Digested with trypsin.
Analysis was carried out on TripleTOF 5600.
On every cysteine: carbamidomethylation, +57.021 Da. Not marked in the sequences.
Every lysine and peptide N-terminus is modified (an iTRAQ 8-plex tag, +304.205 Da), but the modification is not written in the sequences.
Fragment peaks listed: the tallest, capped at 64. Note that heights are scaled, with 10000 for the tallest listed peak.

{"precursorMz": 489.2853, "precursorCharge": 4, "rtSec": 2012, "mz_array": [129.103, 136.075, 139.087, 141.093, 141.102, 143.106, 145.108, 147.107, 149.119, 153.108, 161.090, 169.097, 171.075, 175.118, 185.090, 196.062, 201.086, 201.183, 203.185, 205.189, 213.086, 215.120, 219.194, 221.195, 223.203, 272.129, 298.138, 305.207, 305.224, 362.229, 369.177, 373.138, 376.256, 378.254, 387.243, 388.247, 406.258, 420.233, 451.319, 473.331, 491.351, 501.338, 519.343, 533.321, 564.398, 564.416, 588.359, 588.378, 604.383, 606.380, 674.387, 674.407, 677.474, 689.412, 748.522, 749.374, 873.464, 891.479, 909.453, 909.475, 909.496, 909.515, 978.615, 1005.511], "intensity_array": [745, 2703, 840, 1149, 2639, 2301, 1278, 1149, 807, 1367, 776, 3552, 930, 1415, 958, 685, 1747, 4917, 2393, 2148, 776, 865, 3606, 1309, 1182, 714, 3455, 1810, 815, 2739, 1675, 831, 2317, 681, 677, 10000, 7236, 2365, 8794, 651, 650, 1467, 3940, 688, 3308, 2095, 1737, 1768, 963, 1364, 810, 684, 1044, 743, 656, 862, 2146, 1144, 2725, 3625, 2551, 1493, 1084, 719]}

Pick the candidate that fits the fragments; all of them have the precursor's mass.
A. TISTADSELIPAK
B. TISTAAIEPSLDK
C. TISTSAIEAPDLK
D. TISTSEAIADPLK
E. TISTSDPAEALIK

E, peptide TISTSDPAEALIK. Per candidate, the matched b and y ions number 4 for A, 4 for B, 5 for C, 5 for D and 8 for E.

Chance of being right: 99%
Peak identities: 298.138: int. PAE; 369.177: int. PAEA; 406.258: b1; 451.319: y1; 491.351: a2; 501.338: b2-H2O; 519.343: b2; 564.398: y2; 588.359: b3-H2O; 606.380: b3; 677.474: y3; 689.412: b4-H2O; 748.522: y4; 891.479: b6-H2O; 909.475: b6